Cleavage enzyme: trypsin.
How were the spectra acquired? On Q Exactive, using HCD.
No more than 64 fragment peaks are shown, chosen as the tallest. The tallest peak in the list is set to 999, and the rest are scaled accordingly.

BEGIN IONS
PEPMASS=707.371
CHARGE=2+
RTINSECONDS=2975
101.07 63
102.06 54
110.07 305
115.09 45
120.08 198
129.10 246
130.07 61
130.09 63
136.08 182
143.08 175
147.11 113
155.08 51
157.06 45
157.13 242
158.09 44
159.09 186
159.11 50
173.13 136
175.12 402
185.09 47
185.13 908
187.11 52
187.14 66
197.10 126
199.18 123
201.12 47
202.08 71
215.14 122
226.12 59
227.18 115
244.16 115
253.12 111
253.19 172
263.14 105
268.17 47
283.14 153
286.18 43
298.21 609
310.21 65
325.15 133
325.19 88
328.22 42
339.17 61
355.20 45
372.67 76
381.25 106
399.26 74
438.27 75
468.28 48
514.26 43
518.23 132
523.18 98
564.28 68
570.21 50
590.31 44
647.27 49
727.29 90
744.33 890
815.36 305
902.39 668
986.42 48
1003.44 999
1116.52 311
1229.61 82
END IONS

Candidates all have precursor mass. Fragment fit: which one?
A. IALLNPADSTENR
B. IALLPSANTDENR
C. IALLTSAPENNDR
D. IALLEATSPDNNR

IALLTSAPENNDR, option C. Series b and y, matched ions: 6 for A, 6 for B, 12 for C and 7 for D.

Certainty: 99%
Explained peaks: 102.06: Imm-E | 157.13: a2 | 158.09: y1-NH3 | 175.12: y1 | 185.13: b2 | 187.14: int. LT-CO | 199.18: int. LL-CO | 215.14: int. LT | 227.18: int. LL | 298.21: b3 | 310.21: int. LLT-H2O | 328.22: int. LLT | 372.67: y6²⁺ | 399.26: int. ALLT | 518.23: y4 | 570.21: int. PENND | 647.27: y5 | 727.29: y6-NH3 | 744.33: y6 | 815.36: y7 | 902.39: y8 | 986.42: y9-NH3 | 1003.44: y9 | 1116.52: y10 | 1229.61: y11